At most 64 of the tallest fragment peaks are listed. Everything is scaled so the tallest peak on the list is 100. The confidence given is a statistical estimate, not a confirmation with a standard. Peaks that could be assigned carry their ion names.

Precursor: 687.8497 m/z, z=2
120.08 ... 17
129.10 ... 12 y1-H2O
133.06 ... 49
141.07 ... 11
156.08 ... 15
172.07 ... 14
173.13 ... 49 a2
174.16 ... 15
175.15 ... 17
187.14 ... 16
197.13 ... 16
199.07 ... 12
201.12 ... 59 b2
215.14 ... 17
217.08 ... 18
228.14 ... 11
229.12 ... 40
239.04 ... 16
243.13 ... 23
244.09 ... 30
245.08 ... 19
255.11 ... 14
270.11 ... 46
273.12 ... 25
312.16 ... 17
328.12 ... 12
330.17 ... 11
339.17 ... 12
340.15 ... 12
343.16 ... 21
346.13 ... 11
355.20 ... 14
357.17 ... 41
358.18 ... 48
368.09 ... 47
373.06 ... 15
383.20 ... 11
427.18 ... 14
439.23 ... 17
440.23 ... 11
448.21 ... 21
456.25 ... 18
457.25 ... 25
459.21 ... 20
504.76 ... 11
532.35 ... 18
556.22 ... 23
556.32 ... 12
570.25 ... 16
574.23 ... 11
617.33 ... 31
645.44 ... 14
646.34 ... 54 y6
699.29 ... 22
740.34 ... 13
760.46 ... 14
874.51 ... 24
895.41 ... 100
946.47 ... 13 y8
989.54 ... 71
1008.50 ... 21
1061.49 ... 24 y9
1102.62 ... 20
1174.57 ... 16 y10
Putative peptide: SILDNWPDTSVK [90%]
Elemental formula: C61H95N15O21; Monoisotopic mass: 1373.6827 Da; Mass error: +1.6 ppm; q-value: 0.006; From protein: NAD-dependent malic enzyme, mitochondrial isoform X1 (me2, A0AC58JIG3); Measured neutral mass: 1373.685 Da

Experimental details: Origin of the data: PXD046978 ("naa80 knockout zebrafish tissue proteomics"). Organism of origin: Danio rerio. Conditions of this sample: material: gut; genotype: wild type. The sample was digested using trypsin. Instrument used: Orbitrap Exploris 480. Fragmentation used: HCD.